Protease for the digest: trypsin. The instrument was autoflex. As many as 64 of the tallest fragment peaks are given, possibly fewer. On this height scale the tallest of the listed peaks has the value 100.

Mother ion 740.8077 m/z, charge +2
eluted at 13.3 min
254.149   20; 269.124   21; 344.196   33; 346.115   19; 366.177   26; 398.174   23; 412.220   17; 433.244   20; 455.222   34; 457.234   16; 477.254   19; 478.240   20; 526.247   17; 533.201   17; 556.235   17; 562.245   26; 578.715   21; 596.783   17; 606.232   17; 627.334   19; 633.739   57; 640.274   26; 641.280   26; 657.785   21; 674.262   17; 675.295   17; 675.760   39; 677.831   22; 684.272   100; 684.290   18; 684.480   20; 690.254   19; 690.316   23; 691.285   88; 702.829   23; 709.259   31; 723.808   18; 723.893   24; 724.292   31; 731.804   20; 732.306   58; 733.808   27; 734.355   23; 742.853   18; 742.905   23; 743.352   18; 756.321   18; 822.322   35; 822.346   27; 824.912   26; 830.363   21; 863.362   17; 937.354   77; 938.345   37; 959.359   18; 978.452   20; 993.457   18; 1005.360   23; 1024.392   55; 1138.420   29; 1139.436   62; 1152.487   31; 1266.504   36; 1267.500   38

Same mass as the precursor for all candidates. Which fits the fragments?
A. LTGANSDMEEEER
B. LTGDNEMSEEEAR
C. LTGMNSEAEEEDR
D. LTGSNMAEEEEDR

A
Ion types: b and y; matched: 10 for A, 3 for B, 3 for C and 3 for D.

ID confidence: 99%
Peaks accounted for: 254.15 -> b3-H2O; 457.23 -> b5; 562.25 -> y4; 633.74 -> y11(2+); 641.28 -> b7-H2O; 674.26 -> y5-NH3; 675.76 -> y12-NH3(2+); 684.27 -> y12(2+); 691.29 -> y5; 731.80 -> parent-H2O(2+); 732.31 -> parent-NH3(2+); 822.32 -> y6; 937.35 -> y7; 1024.39 -> y8; 1138.42 -> y9; 1266.50 -> y11; 1267.50 -> y11 iso1